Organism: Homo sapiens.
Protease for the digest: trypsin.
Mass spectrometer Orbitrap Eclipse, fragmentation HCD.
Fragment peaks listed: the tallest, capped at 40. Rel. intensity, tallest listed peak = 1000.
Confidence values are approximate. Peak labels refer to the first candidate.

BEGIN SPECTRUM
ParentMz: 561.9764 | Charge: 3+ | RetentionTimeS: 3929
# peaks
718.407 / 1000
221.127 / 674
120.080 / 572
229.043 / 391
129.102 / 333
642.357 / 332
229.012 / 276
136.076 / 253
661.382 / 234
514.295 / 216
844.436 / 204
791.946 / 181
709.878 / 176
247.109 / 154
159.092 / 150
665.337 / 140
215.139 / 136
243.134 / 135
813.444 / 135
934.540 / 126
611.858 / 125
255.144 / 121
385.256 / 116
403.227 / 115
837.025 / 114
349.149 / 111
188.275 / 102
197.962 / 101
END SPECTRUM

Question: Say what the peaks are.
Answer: 385.256: y3; 514.295: y4; 642.357: y5; 611.858: y10^2+; 661.382: y11^2+; 718.407: y12^2+; 791.946: y13^2+; 844.436: b7; 255.144: y2-NH3; 221.127: a2; 215.139: internal EI-CO; 243.134: internal EI; 120.080: imm. F

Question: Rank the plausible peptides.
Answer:
#1 TFNVRPEVVQEIPR, probability 99%

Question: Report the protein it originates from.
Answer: Kinase suppressor of Ras 1 (KSR1, Q8IVT5), residues 115 to 128.

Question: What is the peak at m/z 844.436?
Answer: mz=844.436; ion=b7; description=the first 7 residues (TFNVRPE), charge 1+

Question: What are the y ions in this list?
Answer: y3, y4, y5, y10, y11, y12 and y13.

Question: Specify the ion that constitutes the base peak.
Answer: m/z 718.407 is due to y12^2+, that is, the last 12 residues (NVRPEVVQEIPR), charge 2+.